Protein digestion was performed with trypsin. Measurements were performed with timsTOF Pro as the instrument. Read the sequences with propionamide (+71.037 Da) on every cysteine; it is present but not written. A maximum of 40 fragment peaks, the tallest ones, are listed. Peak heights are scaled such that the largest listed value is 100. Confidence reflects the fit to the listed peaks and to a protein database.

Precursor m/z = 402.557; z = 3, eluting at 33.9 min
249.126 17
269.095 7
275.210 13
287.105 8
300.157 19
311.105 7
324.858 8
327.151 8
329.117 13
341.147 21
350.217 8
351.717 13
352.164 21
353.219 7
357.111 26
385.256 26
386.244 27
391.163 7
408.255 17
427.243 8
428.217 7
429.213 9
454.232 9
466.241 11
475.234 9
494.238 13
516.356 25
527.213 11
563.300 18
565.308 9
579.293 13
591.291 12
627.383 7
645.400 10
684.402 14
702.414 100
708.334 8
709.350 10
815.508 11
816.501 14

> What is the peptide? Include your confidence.
NEFLGELQKK
Confidence: high
Not ruled out: nothing close

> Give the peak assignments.
275.210: y2
300.157: int(LGE)
351.717: y6 2+
385.256: y3-H2O
386.244: y3-NH3
391.163: b3
408.255: y7 2+
428.217: int(GELQ)
516.356: y4
627.383: y5-H2O
645.400: y5
684.402: y6-H2O
702.414: y6
815.508: y7